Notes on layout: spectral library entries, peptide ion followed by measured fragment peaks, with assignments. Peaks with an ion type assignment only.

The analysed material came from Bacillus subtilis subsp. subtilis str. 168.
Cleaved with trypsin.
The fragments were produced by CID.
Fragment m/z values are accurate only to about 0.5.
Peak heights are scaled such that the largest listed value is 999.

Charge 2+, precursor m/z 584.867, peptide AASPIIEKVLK
m=230.18 h=53 [b3];
m=470.53 h=999 [y8^2+];
m=487.41 h=67 [y4];
m=488.34 h=24 [y4 isotope];
m=505.00 h=266 [y9-18^2+];
m=514.05 h=998 [y9^2+];
m=575.92 h=367 [precursor-18^2+];
m=616.49 h=105 [y5];
m=617.40 h=27 [y5 isotope];
m=682.56 h=26 [b7];
m=711.58 h=46 [y6-18];
m=729.58 h=178 [y6];
m=730.67 h=58 [y6 isotope];
m=891.55 h=34 [b9-18];
m=909.71 h=50 [b9];
m=939.73 h=271 [y8];
m=940.72 h=113 [y8 isotope];
m=1022.73 h=82 [b10];
m=1023.79 h=34 [b10 isotope];
m=1026.77 h=44 [y9];
m=1027.79 h=20 [y9 isotope]
How sure: near certain, 99%

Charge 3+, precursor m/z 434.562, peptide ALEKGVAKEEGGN
m=133.07 h=55 [y1];
m=157.08 h=103 [a2];
m=185.10 h=120 [b2];
m=247.17 h=31 [y3];
m=528.31 h=179 [b10^2+];
m=557.05 h=169 [b11^2+];
m=559.48 h=999 [y11^2+];
m=576.62 h=106 [b12-18^2+];
m=585.51 h=915 [b12^2+];
m=598.45 h=166 [b6];
m=599.53 h=46 [b6 isotope];
m=633.39 h=51 [y6];
m=669.48 h=99 [b7];
m=670.45 h=22 [b7 isotope];
m=704.40 h=46 [y7]
How sure: near certain, 99%

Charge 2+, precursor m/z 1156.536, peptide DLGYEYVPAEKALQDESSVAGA
m=741.31 h=126 [b6];
m=812.54 h=55 [a7];
m=822.39 h=66 [b7-18];
m=840.31 h=379 [b7];
m=841.47 h=171 [b7 isotope];
m=863.35 h=43 [y9];
m=955.08 h=96 [b17^2+];
m=980.54 h=47 [a9];
m=989.64 h=119 [b18-18^2+];
m=998.86 h=92 [b18^2+];
m=1030.63 h=141 [y11-17];
m=1047.97 h=107 [b19^2+];
m=1083.65 h=454 [b20^2+];
m=1137.53 h=96 [b10];
m=1336.70 h=73 [b12];
m=1449.80 h=117 [b13];
m=1450.81 h=106 [b13 isotope];
m=1454.73 h=58 [y15-18];
m=1472.75 h=999 [y15];
m=1473.84 h=468 [y15 isotope];
m=1571.90 h=42 [y16];
m=1577.89 h=144 [b14];
m=1578.92 h=72 [b14 isotope];
m=1692.95 h=66 [b15];
m=1821.94 h=80 [b16];
m=1823.00 h=58 [b16 isotope];
m=1909.03 h=48 [b17]
How sure: near certain, 99%

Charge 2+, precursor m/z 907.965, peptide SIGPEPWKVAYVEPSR
m=342.29 h=25 [y3-17];
m=359.25 h=181 [y3];
m=488.38 h=63 [y4];
m=587.43 h=81 [y5];
m=666.72 h=269 [y11^2+];
m=750.49 h=181 [y6];
m=751.48 h=36 [y6 isotope];
m=767.43 h=22 [b7];
m=779.80 h=162 [y13^2+];
m=808.25 h=999 [y14^2+];
m=821.51 h=388 [y7];
m=822.52 h=91 [y7 isotope];
m=920.61 h=311 [y8];
m=921.62 h=101 [y8 isotope];
m=976.73 h=41 [b9-18];
m=977.80 h=22 [b9-18 isotope];
m=994.58 h=71 [b9];
m=1048.70 h=200 [y9];
m=1049.73 h=103 [y9 isotope];
m=1065.68 h=41 [b10];
m=1228.84 h=30 [b11];
m=1327.92 h=61 [b12];
m=1328.86 h=27 [b12 isotope];
m=1331.86 h=480 [y11];
m=1332.86 h=267 [y11 isotope];
m=1456.85 h=108 [b13];
m=1457.88 h=108 [b13 isotope];
m=1460.95 h=25 [y12]
How sure: very likely, 90%